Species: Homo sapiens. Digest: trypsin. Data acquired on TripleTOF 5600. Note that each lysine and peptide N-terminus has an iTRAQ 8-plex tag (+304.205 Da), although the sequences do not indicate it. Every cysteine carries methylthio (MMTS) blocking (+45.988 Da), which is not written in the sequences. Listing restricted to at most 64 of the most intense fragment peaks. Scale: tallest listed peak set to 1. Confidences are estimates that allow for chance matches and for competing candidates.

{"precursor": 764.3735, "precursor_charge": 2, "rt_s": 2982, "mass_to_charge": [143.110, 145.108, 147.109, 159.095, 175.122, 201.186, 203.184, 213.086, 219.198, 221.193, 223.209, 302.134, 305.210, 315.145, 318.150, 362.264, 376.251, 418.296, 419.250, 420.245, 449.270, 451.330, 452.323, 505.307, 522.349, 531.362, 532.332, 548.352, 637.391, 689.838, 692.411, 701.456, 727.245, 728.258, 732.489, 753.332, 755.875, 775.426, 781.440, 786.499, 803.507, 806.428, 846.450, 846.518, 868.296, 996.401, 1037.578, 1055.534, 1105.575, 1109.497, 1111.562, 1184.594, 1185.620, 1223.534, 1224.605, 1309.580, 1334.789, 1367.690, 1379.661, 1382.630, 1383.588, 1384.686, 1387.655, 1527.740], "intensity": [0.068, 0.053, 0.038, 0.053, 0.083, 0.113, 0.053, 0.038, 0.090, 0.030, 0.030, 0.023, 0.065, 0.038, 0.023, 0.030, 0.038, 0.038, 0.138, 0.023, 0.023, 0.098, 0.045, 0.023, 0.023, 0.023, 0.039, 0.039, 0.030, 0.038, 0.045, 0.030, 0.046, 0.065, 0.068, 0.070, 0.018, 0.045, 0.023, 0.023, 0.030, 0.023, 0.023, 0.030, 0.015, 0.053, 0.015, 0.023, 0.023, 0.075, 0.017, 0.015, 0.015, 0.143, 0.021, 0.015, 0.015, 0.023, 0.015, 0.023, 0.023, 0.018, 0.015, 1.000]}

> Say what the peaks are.
m/z 175.122: y1
m/z 419.250: b1
m/z 532.332: b2
m/z 753.332: y6
m/z 775.426: b4
m/z 846.450: b5
m/z 996.401: y8
m/z 1105.575: b7
m/z 1109.497: y9
m/z 1527.740: precursor

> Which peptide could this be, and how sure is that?
NLQDAMQVCR, 0.99

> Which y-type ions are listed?
y1, y6, y8 and y9.

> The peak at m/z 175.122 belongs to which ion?
m/z 175.122 is due to y1, that is, the last residue (R), charge 1+.